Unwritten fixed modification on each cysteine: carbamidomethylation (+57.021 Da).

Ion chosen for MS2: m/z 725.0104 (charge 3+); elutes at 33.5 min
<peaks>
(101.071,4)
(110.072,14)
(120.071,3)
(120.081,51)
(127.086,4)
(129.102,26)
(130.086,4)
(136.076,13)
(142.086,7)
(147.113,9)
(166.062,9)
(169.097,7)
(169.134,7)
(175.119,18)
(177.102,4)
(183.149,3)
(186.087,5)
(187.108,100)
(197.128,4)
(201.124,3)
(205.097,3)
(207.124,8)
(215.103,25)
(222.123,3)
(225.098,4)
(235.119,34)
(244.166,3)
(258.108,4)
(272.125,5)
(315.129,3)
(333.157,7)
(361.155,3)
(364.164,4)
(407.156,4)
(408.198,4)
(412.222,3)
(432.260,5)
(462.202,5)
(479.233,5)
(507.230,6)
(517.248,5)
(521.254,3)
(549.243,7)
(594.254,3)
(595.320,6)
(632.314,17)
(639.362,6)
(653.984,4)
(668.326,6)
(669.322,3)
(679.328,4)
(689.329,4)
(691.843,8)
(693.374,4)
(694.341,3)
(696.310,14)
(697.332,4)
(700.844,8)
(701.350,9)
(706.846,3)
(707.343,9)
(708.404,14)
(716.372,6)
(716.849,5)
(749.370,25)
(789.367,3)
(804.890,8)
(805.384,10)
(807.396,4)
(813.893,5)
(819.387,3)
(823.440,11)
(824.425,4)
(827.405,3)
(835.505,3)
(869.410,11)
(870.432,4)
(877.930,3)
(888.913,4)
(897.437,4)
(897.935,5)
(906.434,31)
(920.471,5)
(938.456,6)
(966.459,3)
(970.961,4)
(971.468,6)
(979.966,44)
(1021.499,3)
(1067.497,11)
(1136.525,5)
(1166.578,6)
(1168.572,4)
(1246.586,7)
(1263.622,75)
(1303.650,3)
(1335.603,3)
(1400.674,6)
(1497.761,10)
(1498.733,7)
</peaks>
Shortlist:
1. DVFGQEPHPVEDDLYKER | firm, 99%
PTMs: none; Precursor error: -1.4 ppm; Matched intensity: 70%; Cleavages seen: 15 of 17; Precursor neutral mass: 2172.009 Da; Order taken from the database: D1-V2, K16-E17
Ions assigned: 187.108 (a2); 1263.622 (y10); 120.081 (immonium F); 979.966 (y16^2); 235.119 (internal PH); 906.434 (y15^2); 749.370 (y12^2); 215.103 (b2); 175.119 (y1); 632.314 (y10^2); 110.072 (immonium H); 708.404 (y5); 136.076 (immonium Y); 869.410 (y14-17^2); 1067.497 (y8); 823.440 (y6); 805.384 (y13-17^2); 701.350 (y11^2 13C); 207.124 (internal PH-28); 691.843 (y11-18^2); 804.890 (y13-18^2); 700.844 (y11^2); 1246.586 (y10-17); 333.157 (internal FGQ); 169.134 (internal PV-28); 1166.578 (y9); 1400.674 (y11); 971.468 (y16-18^2 13C); 938.456 (y7); 595.320 (y4); 462.202 (internal FGQE); 897.935 (y15-18^2 13C); 432.260 (y3); 186.087 (internal GQ); 813.893 (y13^2); 197.128 (internal PV); 101.071 (immonium Q); 897.437 (y15-18^2); 177.102 (internal FG-28); 364.164 (internal EPH); 258.108 (internal QE); 970.961 (y16-18^2); 205.097 (internal FG); 412.222 (y6^2); 877.930 (y14^2); 315.129 (internal GQE)

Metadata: Conditions of this sample: run type: standard. The peptide ions were fragmented by HCD. The sample consists of synthetic peptides.